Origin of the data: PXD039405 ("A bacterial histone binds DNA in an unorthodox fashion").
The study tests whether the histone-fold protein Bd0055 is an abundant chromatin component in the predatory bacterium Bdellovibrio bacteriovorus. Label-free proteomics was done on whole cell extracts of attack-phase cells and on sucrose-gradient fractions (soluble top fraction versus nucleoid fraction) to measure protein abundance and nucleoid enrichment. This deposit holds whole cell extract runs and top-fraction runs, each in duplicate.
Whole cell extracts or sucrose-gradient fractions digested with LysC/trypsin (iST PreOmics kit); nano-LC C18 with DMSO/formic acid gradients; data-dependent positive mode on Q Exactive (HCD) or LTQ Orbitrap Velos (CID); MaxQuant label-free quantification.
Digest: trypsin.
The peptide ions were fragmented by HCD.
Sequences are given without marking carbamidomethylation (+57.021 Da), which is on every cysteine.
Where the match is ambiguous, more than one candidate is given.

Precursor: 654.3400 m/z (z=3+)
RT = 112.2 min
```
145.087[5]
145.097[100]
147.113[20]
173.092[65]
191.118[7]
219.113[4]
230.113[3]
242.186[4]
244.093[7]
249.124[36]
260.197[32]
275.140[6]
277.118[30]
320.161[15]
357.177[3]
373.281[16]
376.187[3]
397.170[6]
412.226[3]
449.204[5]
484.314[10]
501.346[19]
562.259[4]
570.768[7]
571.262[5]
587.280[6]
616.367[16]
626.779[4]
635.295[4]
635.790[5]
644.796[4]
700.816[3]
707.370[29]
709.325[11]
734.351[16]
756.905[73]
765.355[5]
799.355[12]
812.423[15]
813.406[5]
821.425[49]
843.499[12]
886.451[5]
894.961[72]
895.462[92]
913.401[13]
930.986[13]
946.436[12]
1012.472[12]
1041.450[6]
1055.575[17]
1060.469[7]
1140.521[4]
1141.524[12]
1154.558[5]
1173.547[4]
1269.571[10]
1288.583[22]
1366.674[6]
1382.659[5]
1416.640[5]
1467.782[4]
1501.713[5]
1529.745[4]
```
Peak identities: y1 at 147.11, y2 at 260.20, y3 at 373.28, y4 at 501.35, y5 at 616.37, y7 at 843.50, y9 at 1055.58, y12++ at 707.37, y13++ at 756.91, y14++ at 821.43, y15++ at 894.96, b2 at 173.09, b3 at 320.16, b4 at 449.20, y2-H2O at 242.19, y4-NH3 at 484.31, y14-H2O++ at 812.42, y15-NH3++ at 886.45, a2 at 145.10, int. AF-CO at 191.12, int. AF at 219.11, int. DQ at 244.09, int. FE-CO at 249.12, int. FE at 277.12, int. LDQ at 357.18, int. FEV at 376.19, y15++ 13C at 895.46
Peptide matches:
1. TAFEVSRDPDNLDQLLK - 99%
Modified residues: none | Formula: C85H137N23O30 | Calculated monoisotopic mass: 1959.9902 Da | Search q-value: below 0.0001 | Precursor neutral mass: 1959.998 Da